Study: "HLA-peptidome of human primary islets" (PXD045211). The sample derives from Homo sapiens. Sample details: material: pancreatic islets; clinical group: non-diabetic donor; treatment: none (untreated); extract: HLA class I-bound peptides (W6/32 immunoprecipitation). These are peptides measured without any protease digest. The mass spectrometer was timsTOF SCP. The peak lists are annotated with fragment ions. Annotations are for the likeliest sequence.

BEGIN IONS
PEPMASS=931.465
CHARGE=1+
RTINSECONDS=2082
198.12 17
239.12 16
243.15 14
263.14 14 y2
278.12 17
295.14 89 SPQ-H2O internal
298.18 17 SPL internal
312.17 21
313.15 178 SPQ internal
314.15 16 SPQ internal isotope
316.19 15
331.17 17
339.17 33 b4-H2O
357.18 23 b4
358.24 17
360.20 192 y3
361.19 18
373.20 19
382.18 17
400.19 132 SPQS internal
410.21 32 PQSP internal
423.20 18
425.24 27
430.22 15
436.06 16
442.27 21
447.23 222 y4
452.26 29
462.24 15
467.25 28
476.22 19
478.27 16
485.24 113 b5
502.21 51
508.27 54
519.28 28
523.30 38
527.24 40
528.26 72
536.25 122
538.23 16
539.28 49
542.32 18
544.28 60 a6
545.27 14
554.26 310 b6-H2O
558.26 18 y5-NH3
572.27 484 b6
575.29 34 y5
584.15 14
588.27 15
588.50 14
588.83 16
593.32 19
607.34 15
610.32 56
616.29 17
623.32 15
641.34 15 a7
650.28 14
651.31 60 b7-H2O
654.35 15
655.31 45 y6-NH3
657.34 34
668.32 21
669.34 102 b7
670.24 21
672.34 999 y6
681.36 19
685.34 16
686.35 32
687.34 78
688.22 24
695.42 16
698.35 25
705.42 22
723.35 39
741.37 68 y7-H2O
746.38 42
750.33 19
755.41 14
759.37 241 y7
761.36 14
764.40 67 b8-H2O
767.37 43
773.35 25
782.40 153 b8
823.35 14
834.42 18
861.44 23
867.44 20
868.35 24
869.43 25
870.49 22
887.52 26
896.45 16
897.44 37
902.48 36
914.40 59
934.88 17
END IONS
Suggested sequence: ATSPQSPLM
Estimated confidence: 99%
Formula: C39H66N10O14S
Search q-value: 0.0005
Neutral mass: 930.458 Da
Residues the ladder does not order: A1-T2